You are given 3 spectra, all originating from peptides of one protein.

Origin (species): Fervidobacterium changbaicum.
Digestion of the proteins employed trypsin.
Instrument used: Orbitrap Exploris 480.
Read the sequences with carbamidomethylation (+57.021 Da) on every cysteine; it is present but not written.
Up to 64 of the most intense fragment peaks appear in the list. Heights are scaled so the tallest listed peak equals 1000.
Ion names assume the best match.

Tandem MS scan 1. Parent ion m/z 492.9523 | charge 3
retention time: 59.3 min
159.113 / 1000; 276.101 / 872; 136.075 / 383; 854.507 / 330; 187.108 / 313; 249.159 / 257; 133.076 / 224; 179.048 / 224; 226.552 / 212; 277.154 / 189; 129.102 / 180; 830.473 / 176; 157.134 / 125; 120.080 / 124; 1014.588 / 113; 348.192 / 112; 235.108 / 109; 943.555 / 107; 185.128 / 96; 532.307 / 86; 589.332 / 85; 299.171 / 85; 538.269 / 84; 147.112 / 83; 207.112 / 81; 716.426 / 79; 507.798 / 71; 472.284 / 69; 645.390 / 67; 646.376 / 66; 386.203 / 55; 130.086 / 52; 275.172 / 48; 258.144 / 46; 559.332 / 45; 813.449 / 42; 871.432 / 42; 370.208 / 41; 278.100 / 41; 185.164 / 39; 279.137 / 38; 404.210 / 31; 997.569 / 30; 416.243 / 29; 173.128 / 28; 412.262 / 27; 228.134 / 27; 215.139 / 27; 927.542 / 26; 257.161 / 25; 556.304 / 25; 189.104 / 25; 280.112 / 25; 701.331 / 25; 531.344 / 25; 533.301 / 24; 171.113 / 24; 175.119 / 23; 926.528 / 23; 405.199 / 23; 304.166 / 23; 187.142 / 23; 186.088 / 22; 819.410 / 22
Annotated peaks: y1 = 147.112; y2 = 275.172; y3 = 404.210; y4 = 532.307; y5 = 645.390; y6 = 716.426; y7 = 830.473; y8 = 943.555; y8++ = 472.284; y9 = 1014.588; y9++ = 507.798; y10++ = 589.332; b2 = 187.108; y1-H2O = 129.102; y1-NH3 = 130.086; y2-H2O = 257.161; y2-NH3 = 258.144; y3-H2O = 386.203; y7-NH3 = 813.449; y8-NH3 = 926.528; y9-NH3 = 997.569; b9-H2O = 927.542; a2 = 159.113; internal AL-CO = 157.134; internal AL = 185.128; internal NA = 186.088; internal YA-CO = 207.112; internal LN = 228.134; internal YA = 235.108; internal LY-CO = 249.159; internal LY = 277.154; internal ALN = 299.171; internal LYA = 348.192; internal ALNA = 370.208; immonium Y = 136.075
Interpretation: SVLYALNAIKEQK
Match confidence: 99%
Not ruled out: none found

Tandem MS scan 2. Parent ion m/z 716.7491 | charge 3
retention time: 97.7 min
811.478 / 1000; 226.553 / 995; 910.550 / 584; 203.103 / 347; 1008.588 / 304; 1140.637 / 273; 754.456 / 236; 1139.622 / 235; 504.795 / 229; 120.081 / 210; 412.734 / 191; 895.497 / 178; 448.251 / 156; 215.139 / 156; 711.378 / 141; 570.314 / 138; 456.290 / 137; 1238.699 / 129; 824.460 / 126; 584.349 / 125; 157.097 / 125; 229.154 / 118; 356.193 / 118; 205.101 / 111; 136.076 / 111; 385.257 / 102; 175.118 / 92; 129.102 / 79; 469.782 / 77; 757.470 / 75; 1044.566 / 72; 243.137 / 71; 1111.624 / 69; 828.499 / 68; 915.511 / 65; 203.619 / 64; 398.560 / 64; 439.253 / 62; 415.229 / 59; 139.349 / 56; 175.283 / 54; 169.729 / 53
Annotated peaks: y1 = 175.118; y3 = 385.257; y4 = 456.290; y5 = 584.349; y7 = 754.456; y8 = 811.478; y9 = 910.550; b6 = 711.378; b6++ = 356.193; b7 = 824.460; b7++ = 412.734; b9 = 1008.588; b9++ = 504.795; b10 = 1139.622; b10++ = 570.314; b11 = 1238.699; a10 = 1111.624; internal VG-CO = 129.102; internal VG = 157.097
Interpretation: LPSREQLLAMVVGGIQAPIR
Match confidence: 90%
Not ruled out: LPSREQLALMVVGGIQAPIR, probability 10%

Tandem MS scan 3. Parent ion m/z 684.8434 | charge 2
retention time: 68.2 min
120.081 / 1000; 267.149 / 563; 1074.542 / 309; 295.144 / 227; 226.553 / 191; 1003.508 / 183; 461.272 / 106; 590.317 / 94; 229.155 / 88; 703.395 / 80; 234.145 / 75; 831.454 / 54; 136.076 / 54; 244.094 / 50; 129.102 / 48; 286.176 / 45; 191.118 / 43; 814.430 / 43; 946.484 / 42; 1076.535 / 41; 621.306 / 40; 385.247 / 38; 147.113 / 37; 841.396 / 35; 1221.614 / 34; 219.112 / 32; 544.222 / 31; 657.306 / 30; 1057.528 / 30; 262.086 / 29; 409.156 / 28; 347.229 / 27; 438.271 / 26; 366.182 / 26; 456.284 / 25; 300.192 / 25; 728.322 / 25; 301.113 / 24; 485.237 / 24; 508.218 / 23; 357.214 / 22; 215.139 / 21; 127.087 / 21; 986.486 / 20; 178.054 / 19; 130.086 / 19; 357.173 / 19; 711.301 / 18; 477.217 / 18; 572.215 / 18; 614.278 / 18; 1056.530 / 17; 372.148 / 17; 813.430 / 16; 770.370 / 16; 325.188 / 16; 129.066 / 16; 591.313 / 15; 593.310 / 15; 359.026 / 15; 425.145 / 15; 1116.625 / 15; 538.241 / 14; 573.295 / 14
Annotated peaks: y1 = 147.113; y2 = 234.145; y3 = 347.229; y4 = 461.272; y5 = 590.317; y6 = 703.395; y7 = 831.454; y8 = 946.484; y9 = 1003.508; y10 = 1074.542; y11 = 1221.614; b2 = 295.144; b3 = 366.182; y1-H2O = 129.102; y1-NH3 = 130.086; y5-NH3 = 573.295; y7-NH3 = 814.430; y9-NH3 = 986.486; y10-H2O = 1056.530; a2 = 267.149; internal AG = 129.066; internal FA-CO = 191.118; internal FA = 219.112; internal DQ = 244.094; internal GDQ = 301.113; internal QLEN = 485.237; immonium F = 120.081
Interpretation: FFAGDQLENLSK
Match confidence: 99%
Not ruled out: none found

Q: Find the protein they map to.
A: Large ribosomal subunit protein uL10 (rplJ, A0ABX5QU46).

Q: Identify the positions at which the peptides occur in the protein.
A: FFAGDQLENLSK (124-135), LPSREQLLAMVVGGIQAPIR (136-155), SVLYALNAIKEQK (167-179).

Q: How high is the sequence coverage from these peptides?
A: The peptides include 45 of the 182 residues of the protein (25%).